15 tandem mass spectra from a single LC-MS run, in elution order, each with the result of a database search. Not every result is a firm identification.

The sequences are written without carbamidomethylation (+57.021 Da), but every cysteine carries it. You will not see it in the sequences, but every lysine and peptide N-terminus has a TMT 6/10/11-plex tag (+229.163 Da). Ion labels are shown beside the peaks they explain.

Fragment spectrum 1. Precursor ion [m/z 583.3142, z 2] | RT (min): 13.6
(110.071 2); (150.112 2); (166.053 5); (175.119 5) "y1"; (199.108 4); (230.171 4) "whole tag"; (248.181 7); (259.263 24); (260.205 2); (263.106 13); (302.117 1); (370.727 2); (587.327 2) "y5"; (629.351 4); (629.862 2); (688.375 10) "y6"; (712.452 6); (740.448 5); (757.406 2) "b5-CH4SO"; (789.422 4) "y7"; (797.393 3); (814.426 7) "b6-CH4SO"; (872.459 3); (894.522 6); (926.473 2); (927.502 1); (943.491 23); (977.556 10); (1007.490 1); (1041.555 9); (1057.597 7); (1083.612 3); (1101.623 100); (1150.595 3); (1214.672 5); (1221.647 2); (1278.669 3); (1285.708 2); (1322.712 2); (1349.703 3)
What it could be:
1) M[+15.9949]TTNQGLR - probable, 90%
Cleavages seen: 4 of 7
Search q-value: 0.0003
Organism: Bacillus subtilis

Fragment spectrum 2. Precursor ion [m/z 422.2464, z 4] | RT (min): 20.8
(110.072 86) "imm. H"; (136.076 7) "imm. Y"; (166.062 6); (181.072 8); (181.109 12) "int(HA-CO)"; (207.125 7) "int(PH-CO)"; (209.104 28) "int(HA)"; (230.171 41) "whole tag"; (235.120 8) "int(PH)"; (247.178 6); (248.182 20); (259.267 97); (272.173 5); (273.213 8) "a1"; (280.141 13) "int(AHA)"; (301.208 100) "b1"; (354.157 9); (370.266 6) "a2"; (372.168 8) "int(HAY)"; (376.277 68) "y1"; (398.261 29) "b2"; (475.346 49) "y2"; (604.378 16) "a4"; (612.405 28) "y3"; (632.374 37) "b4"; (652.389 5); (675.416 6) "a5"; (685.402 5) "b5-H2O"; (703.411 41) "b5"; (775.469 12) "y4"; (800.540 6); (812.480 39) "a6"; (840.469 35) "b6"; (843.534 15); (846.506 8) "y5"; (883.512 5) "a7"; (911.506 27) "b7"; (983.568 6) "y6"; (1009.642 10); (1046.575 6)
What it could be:
1) APPHAHAYHVK - confident, 99%
Cleavages seen: 9 of 10
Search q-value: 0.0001
Organism: Bacillus subtilis

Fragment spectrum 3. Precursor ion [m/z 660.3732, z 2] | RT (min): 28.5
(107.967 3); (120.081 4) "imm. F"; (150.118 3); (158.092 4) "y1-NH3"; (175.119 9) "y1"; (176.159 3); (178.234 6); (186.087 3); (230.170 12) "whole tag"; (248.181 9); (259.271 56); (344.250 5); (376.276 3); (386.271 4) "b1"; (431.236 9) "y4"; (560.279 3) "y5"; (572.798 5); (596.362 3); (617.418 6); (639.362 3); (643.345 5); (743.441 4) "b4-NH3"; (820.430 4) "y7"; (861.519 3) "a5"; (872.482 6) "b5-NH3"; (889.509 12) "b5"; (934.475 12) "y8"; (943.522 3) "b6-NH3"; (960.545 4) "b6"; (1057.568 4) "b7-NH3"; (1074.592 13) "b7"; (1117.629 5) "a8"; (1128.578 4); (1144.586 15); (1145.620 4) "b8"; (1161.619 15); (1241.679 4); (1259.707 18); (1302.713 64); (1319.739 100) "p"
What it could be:
1) RNFIEANAR - confident, 99%
Cleavages seen: 7 of 8
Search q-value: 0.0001
Organism: Bacillus subtilis

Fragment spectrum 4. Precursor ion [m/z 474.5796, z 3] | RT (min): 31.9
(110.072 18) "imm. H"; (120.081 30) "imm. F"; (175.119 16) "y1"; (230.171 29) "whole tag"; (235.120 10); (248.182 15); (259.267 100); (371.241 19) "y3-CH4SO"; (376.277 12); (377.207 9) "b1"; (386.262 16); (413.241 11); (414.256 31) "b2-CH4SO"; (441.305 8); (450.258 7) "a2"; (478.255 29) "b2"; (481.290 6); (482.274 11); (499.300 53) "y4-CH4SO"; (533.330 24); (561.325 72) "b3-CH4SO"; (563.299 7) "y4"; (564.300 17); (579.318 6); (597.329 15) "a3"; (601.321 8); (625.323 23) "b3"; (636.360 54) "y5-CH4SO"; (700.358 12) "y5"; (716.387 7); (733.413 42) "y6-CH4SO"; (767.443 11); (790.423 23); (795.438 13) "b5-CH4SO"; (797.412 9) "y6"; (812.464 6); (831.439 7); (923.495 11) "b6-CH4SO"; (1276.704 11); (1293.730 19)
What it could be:
1) M[+15.9949]TFPHQLM[+15.9949]R - confident, 99%
Cleavages seen: 6 of 8
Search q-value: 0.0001
Organism: Bacillus subtilis

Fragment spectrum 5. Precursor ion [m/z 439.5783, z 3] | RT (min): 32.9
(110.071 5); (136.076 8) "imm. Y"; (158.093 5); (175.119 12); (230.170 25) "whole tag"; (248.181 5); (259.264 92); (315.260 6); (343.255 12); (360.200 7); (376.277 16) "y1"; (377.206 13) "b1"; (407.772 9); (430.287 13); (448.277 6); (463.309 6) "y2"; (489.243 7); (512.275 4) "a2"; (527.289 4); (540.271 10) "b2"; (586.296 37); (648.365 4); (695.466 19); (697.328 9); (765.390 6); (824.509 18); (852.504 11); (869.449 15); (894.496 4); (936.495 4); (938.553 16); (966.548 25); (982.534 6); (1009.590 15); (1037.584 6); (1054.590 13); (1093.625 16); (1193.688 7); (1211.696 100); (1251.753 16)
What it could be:
1) M[+15.9949]YLSNSK - probable, 90%
Cleavages seen: 4 of 6
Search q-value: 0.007
Organism: Bacillus subtilis

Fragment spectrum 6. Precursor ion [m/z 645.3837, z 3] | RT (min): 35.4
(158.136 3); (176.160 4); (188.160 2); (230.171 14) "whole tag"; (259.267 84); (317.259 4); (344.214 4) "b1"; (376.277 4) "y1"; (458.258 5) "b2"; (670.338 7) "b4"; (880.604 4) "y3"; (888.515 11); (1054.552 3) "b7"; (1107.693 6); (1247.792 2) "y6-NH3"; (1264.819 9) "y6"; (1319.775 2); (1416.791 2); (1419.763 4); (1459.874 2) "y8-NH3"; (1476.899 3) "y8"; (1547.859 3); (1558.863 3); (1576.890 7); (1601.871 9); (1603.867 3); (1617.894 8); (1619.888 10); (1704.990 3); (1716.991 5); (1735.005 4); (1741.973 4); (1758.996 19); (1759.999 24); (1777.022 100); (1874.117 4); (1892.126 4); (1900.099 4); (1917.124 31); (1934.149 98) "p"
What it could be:
1) NNPDRVEFKK - probable, 90%
Cleavages seen: 5 of 9
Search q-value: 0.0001
Organism: Bacillus subtilis

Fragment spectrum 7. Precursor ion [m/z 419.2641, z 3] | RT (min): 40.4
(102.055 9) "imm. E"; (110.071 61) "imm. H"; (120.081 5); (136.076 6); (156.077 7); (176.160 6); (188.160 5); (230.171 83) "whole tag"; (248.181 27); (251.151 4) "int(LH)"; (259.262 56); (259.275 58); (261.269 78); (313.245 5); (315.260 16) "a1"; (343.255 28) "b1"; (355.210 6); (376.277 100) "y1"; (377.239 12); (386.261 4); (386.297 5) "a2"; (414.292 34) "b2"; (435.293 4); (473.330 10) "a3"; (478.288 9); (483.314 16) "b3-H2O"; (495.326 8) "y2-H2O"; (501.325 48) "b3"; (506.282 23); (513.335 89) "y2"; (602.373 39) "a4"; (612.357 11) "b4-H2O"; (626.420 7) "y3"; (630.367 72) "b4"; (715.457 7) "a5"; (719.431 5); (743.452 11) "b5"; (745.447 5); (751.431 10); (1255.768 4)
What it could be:
1) LASELHK - probable, 95%
Cleavages seen: 6 of 6
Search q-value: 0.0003

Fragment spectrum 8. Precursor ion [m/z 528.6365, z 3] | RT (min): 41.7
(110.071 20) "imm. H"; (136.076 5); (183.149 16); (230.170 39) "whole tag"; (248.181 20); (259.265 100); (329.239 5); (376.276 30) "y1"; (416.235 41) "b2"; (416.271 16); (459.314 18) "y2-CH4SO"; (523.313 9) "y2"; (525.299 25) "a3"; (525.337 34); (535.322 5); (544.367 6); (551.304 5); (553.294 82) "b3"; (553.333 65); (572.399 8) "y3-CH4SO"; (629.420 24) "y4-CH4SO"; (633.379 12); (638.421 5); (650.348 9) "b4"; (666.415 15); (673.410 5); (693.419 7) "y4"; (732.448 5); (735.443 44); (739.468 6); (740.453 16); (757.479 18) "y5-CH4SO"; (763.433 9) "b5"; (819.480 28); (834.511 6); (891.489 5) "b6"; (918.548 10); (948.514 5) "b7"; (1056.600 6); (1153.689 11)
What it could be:
1) ADHPIQGLM[+15.9949]K - confident, 99%
Cleavages seen: 8 of 9
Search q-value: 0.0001
Organism: Bacillus subtilis

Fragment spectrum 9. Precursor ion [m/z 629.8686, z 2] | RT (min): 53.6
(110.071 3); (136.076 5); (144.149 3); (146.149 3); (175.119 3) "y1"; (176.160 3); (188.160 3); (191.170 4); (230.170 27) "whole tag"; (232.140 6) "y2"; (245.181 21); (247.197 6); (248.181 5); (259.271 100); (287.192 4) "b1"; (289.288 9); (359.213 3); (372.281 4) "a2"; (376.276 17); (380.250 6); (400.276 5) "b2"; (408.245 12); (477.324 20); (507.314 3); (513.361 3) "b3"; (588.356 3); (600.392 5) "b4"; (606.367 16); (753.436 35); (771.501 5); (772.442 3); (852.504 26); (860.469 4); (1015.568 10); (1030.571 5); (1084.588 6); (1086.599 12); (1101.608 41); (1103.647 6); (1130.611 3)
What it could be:
1) GILSLGAGEGR - probable, 90%
Cleavages seen: 6 of 10
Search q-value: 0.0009
Organism: Bacillus subtilis

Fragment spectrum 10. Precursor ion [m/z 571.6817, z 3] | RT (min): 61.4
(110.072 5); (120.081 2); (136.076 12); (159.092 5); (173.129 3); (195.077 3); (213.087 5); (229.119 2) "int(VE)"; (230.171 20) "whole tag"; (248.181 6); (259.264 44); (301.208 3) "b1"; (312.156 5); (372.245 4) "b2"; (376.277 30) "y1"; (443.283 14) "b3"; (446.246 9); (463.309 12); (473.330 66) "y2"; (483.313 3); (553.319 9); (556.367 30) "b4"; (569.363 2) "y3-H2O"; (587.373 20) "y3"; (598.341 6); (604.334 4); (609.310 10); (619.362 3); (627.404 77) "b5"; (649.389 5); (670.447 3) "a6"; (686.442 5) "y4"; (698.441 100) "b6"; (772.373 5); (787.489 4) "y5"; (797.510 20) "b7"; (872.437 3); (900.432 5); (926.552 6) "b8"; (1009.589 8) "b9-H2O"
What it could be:
1) AAALAAVETVNPK - confident, 99%
Cleavages seen: 12 of 12
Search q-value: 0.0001
Organism: Bacillus subtilis
Likely interfering peptide: TDYYQYWSK/3 at m/z 571.29, with b2 446.246, y2 463.309, b3 609.310, y3 649.389, b4 772.373, b5 900.432

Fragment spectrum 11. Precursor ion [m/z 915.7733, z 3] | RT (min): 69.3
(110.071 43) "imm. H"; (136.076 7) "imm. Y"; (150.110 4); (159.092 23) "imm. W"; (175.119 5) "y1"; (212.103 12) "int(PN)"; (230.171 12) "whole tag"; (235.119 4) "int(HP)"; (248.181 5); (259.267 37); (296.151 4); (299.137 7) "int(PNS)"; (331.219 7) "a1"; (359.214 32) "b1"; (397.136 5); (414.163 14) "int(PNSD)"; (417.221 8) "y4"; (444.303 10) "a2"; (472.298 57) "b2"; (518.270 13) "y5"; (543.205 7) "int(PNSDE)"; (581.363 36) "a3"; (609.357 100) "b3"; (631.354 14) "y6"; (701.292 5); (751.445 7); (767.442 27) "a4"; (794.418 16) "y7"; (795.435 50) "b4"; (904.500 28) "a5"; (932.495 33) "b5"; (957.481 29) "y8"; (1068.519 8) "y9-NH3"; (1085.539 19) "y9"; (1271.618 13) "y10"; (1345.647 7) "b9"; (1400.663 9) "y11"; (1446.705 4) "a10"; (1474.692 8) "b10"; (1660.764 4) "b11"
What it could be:
1) ELHWHPNSDEWQYYLTGQGR - confident, 99%
Cleavages seen: 14 of 19
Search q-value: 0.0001
Organism: Bacillus subtilis

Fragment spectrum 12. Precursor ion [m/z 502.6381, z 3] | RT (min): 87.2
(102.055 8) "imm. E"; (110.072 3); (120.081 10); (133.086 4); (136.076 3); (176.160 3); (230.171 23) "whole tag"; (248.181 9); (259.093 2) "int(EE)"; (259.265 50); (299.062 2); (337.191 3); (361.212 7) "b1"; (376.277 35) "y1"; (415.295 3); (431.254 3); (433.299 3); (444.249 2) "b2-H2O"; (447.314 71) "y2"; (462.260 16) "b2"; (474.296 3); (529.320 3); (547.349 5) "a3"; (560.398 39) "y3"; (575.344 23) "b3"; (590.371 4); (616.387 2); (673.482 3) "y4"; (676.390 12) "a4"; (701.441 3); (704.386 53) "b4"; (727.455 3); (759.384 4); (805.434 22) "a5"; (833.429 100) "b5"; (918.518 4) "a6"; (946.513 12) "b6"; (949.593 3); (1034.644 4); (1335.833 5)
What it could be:
1) MTLEEILAK - confident, 99%
Cleavages seen: 8 of 8
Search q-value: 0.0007
Organism: Bacillus subtilis

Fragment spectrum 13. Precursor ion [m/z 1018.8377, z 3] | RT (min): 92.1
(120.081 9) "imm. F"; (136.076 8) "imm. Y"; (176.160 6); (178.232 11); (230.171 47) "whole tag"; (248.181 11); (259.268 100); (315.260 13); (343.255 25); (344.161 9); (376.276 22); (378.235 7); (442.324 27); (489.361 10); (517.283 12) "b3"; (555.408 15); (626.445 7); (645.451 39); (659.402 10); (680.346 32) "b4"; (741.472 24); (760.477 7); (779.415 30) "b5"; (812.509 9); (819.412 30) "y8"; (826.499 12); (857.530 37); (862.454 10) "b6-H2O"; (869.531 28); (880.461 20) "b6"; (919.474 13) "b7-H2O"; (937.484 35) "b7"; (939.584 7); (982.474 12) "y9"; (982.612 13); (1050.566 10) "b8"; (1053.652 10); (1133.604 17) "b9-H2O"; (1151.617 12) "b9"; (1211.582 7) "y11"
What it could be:
1) EASYVTGITLFADGGMTQYPSFQAGRG at M+1 - likely, 65%
2) EASYVTGITLFADGGM[+15.9949]TLYPSFQAGRG - unlikely, 25%
The fragments do not clearly separate these candidates.

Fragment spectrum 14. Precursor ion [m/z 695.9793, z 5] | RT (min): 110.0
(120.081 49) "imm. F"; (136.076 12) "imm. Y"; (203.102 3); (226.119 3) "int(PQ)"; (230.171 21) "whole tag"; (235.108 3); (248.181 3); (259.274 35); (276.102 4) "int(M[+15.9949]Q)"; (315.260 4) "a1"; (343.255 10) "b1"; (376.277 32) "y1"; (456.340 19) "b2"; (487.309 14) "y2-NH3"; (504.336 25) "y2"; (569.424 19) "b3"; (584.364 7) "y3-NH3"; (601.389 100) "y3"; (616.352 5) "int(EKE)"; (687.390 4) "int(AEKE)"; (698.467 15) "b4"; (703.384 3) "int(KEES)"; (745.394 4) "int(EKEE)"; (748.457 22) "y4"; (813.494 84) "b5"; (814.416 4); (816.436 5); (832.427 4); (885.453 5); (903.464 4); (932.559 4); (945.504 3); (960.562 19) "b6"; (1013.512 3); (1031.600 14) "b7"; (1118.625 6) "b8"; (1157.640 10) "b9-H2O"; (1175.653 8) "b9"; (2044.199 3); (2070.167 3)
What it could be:
1) ILLEDFASGYM[+15.9949]QAEKEESLVFPQK - confident, 99%
Cleavages seen: 13 of 23
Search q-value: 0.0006
Organism: Bacillus subtilis

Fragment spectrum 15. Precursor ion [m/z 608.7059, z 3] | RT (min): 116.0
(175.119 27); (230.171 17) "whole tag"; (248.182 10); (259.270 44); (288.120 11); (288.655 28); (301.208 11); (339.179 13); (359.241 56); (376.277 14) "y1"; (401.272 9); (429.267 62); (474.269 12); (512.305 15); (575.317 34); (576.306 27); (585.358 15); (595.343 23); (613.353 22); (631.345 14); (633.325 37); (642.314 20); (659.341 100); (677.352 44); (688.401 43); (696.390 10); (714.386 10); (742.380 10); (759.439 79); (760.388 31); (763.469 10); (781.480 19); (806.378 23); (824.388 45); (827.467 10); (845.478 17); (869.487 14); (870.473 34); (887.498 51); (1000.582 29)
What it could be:
1) LSEQLGIELHVK - possible, 60%
2) another sequence or form - possible, 40%
Likely interfering peptide: AQM[+15.9949]TM[+15.9949]IQAITDALR/3 at m/z 608.66, with y1 175.119, y3 359.241, b2 429.267, y4 474.269, y5 575.317, b4 677.352, y6 688.401, y7 759.439, b5 824.388, y8 887.498, y9 1000.582

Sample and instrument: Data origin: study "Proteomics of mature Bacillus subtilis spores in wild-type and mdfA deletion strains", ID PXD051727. Sample species: Bacillus subtilis PY79. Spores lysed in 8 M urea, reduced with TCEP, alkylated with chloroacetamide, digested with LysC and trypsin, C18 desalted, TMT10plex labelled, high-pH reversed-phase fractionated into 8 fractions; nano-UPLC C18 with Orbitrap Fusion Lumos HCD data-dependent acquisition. Sample conditions: strain: PY79; material: mature spores; extract: high pH reversed-phase peptide fraction; fraction: 5. Enzyme: trypsin.